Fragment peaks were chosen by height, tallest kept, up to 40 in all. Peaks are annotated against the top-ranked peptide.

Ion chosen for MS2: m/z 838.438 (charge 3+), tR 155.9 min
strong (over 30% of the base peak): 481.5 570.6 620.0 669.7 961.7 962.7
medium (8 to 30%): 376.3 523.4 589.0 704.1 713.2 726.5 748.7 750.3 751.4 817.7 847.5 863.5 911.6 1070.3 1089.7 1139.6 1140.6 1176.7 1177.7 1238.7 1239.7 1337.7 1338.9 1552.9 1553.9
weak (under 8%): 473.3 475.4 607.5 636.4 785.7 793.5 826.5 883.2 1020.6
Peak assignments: 376.3 (y1), 481.5 (y6²⁺), 523.4 (y2), 570.6 (b7²⁺), 589.0 (y8²⁺), 620.0 (b8²⁺), 636.4 (y3), 669.7 (b9²⁺), 704.1 (b10-H2O²⁺), 713.2 (b10²⁺), 751.4 (y4), 847.5 (b5), 961.7 (y6), 962.7 (y6 M+1), 1089.7 (y7), 1139.6 (b7), 1140.6 (b7 M+1), 1176.7 (y8), 1238.7 (b8), 1337.7 (b9), 1552.9 (b11)
Proposed sequence: (tmt)-NQPDYYEVVSQPIDLM(ox)K(tmt), very high
Modifications: a TMT 6/10/11-plex tag on the N-terminus, oxidation on M16 and a TMT 6/10/11-plex tag on K17 | Formula: C107[13C]8H179N23[15N]2O35S | Calculated monoisotopic mass: 2512.2925 Da | Share of listed intensity explained: 76% | Organism: Homo sapiens | Measured neutral mass: 2512.292 Da | Order taken from the database: N1-Y5, Y6-E7, P12-I13

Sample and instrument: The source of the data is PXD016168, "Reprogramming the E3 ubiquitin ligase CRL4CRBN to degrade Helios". The specimen is from Homo sapiens. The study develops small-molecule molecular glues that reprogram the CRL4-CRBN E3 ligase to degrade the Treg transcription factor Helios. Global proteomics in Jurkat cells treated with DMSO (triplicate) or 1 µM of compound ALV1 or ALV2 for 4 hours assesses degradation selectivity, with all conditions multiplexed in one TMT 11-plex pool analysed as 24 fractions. Experimental condition: run type: fraction series; strain: Jurkat; material: cells; health: T-cell acute lymphoblastic leukemia cell line; time: 4 hours; tmt channels: vehicle (DMSO) x3, ALV1 1 µM, ALV2 1 µM; fraction: 18. Protein cleavage by trypsin. How were the spectra acquired? On Orbitrap Fusion Lumos, using CID. Low-resolution MS/MS; allow 0.5 m/z on fragment masses.